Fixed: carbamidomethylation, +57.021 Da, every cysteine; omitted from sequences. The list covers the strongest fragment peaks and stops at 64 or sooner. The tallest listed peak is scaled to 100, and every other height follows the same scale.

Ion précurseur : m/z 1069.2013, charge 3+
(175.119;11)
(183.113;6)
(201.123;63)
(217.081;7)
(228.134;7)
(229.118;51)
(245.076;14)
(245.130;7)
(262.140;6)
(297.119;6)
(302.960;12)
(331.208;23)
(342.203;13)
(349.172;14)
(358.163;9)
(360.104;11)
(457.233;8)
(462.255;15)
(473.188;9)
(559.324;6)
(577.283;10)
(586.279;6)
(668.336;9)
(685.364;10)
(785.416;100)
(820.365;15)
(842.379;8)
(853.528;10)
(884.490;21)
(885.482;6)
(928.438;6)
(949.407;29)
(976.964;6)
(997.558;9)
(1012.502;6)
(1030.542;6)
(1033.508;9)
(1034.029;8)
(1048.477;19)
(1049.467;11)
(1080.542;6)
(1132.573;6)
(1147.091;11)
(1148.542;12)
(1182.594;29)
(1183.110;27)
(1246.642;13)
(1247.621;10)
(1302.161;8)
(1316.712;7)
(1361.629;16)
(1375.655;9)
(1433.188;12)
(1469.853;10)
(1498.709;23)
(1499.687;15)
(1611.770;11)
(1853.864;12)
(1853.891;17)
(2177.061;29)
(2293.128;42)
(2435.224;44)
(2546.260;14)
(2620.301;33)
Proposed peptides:
1. DLIDEGQAAVQLVNQLHDVVVENEDLSDK	confident, 99%
PTMs: none | Chemical formula: C136H221N37O52 | Calculated monoisotopic mass: 3204.5786 Da | Precursor error: +1.1 ppm | Matched intensity: 57% | Bond coverage: 21 of 28 | Precursor neutral mass: 3204.582 Da
Annotation:
y2: 262.140
y3: 349.172
y4: 462.255
y5: 577.283
y7: 820.365
y8: 949.407
y9: 1048.477
y12: 1361.629
y13: 1498.709
y14: 1611.770
y16: 1853.891
y17++: 976.964
y18++: 1033.508
y20: 2293.128
y20++: 1147.091
y21++: 1182.594
y22: 2435.224
y24: 2620.301
b2: 229.118
b3: 342.203
b4: 457.233
b5: 586.279
b8: 842.379
b10: 1012.502
y19-NH3: 2177.061
y23-NH3: 2546.260
y24-NH3++: 1302.161
a2: 201.123
int. DE-CO: 217.081
int. VQ: 228.134
int. DE: 245.076

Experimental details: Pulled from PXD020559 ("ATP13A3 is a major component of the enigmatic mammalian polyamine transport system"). Sample source (organism): Cricetulus griseus. For digestion, trypsin was used. Note that the instrument was Q Exactive HF. Multiply charged fragments may be listed at their singly charged m/z, since the data were charge-deconvoluted.